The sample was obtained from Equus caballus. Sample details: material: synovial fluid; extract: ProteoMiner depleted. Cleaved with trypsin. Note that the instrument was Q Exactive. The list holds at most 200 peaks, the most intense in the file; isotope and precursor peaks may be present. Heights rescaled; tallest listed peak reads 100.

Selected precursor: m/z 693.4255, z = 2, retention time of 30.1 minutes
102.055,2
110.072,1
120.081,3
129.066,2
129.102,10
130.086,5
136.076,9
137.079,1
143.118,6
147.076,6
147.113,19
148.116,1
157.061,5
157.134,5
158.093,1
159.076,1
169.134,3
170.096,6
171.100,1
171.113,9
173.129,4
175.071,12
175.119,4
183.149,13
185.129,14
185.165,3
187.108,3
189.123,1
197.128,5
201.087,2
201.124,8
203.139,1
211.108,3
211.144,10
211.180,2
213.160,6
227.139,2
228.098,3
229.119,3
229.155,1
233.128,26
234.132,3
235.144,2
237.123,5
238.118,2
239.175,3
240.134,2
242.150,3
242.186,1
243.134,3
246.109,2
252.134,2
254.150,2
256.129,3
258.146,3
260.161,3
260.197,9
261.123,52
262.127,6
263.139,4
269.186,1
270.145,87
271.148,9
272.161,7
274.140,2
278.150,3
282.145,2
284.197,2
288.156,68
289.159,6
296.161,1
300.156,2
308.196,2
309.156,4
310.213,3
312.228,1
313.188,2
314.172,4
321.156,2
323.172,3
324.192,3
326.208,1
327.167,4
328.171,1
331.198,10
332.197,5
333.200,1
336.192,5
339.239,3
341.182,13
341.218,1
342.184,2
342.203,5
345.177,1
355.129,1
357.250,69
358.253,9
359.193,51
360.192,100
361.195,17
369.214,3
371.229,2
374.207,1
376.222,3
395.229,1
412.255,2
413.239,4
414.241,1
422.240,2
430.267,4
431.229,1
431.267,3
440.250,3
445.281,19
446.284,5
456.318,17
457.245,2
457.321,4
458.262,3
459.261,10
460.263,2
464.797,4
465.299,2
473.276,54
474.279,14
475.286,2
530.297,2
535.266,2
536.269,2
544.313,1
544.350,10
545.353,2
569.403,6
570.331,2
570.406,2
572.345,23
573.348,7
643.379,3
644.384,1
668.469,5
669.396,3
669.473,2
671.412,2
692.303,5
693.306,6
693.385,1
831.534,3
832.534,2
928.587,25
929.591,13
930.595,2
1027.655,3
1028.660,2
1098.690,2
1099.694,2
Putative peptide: SSLAVPYVIVPLK, 0.99
Molecular formula: C67H112N14O17
Calculated mass: 1384.8330 Da
Precursor error: +2.5 ppm
Matched intensity: 82%
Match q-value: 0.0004
Protein: Complement C3 (C3, A0A9L0RG95)
Location: 965-977
Annotation: 147.113 is y1; 260.197 is y2; 357.250 is y3; 456.318 is y4; 569.403 is y5; 668.469 is y6; 831.534 is y7; 928.587 is y8; 464.797 is y8++; 1027.655 is y9; 1098.690 is y10; 175.071 is b2; 288.156 is b3; 359.193 is b4; 458.262 is b5; 129.102 is y1-H2O; 130.086 is y1-NH3; 242.186 is y2-H2O; 339.239 is y3-H2O; 157.061 is b2-H2O; 270.145 is b3-H2O; 341.182 is b4-H2O; 440.250 is b5-H2O; 147.076 is a2; 260.161 is a3; 331.198 is a4; 430.267 is a5; 143.118 is AV-CO internal; 157.134 is LA-CO internal; 169.134 is VP-CO internal; 171.113 is AV internal; 173.129 is SL-CO internal; 183.149 is PL-CO internal; 185.129 is LA internal; 185.165 is VI-CO internal; 197.128 is VP internal; 201.124 is SL internal; 211.144 is PL internal; 213.160 is VI internal; 233.128 is PY-CO internal; 235.144 is YV-CO internal; 254.150 is SLA-H2O internal; 261.123 is PY internal; 263.139 is YV internal; 272.161 is SLA internal; 284.197 is LAV internal; 310.213 is IVP internal; 312.228 is VIV internal; 360.192 is VPY internal; 371.229 is SLAV internal; 376.222 is YVI internal; 431.229 is AVPY internal; 459.261 is VPYV internal; 473.276 is PYVI internal; 572.345 is PYVIV internal; 669.396 is PYVIVP internal; 136.076 is imm(Y); 137.079 is imm(Y) iso1; 148.116 is y1 iso1; 234.132 is PY-CO internal iso1; 262.127 is PY internal iso1; 271.148 is b3-H2O iso1; 289.159 is b3 iso1; 342.184 is b4-H2O iso1; 358.253 is y3 iso1; 361.195 is VPY internal iso1; 457.321 is y4 iso1; 460.263 is VPYV internal iso1; 465.299 is y8++ iso1; 474.279 is PYVI internal iso1; 475.286 is PYVI internal iso2; 570.406 is y5 iso1; 573.348 is PYVIV internal iso1; 669.473 is y6 iso1; 832.534 is y7 iso1; 929.591 is y8 iso1; 930.595 is y8 iso2; 1028.660 is y9 iso1; 1099.694 is y10 iso1